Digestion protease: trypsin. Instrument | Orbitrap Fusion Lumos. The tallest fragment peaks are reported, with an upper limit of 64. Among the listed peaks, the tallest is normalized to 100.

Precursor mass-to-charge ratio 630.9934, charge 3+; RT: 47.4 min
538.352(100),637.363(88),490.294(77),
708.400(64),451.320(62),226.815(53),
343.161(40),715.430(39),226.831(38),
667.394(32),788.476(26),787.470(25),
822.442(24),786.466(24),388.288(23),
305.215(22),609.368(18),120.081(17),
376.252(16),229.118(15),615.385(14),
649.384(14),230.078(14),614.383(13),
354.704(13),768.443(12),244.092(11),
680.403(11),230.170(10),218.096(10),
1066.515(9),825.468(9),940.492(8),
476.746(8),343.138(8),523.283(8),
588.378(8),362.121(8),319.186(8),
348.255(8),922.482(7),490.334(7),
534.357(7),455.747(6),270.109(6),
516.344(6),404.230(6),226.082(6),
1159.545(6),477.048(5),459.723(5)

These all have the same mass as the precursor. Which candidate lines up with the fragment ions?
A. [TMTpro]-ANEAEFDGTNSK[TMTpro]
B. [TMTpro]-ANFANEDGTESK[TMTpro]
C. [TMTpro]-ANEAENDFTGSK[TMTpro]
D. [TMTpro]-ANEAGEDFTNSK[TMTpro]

The answer is B. Counting the matched b and y ions gives 4 for A, 12 for B, 4 for C and 4 for D.

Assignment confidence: near certain
Peak annotations: 120.08 (imm. F) | 226.08 (int NE-H2O) | 244.09 (int NE) | 305.22 (cleaved tag) | 348.26 (a1) | 376.25 (b1) | 404.23 (y5-H2O^2) | 451.32 (y1) | 490.29 (b2) | 538.35 (y2) | 609.37 (a3) | 637.36 (b3) | 649.38 (y3-H2O) | 667.39 (y3) | 680.40 (a4) | 708.40 (b4) | 768.44 (y4) | 822.44 (b5) | 825.47 (y5) | 922.48 (y6-H2O) | 940.49 (y6) | 1066.52 (b7)